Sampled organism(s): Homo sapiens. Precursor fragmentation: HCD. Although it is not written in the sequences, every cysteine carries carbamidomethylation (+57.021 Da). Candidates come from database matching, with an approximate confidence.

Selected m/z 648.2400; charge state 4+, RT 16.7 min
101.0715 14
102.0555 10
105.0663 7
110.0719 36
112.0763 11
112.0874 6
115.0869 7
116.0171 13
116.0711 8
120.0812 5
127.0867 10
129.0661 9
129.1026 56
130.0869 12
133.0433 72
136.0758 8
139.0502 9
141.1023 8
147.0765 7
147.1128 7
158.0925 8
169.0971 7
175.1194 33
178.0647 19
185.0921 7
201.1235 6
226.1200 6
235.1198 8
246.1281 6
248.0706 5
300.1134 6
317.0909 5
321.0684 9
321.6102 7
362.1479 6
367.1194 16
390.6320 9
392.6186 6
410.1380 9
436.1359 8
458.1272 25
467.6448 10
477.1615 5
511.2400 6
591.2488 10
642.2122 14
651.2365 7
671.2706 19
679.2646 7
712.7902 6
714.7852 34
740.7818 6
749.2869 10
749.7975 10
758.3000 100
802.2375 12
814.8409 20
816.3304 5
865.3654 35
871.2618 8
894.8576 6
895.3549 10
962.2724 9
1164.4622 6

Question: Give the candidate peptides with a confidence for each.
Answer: CCHPSCCISSCCRPSCCVSR
Confidence: near certain

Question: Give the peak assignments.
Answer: immonium H 110.0719; immonium R-NH3 112.0874; a1+ 133.0433; y1-NH3+ 158.0925; y1+ 175.1194; int PS 185.0921; int IS 201.1235; int HP 235.1198; int SC 248.0706; b2+ 321.0684; b5++ 321.6102; b6-H2O++ 392.6186; b3+ 458.1272; y8++ 511.2400; y9++ 591.2488; b5+ 642.2122; y10++ 671.2706; y16+++ 679.2646; y11++ 714.7852; y12++ 758.3000; b6+ 802.2375; y13++ 814.8409; y7+ 865.3654; y14++ 894.8576; y14++ M+1 895.3549; b7+ 962.2724; y9-NH3+ 1164.4622

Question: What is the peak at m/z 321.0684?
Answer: At m/z 321.0684: b2+, corresponding to the first 2 residues (CC), charge 1+.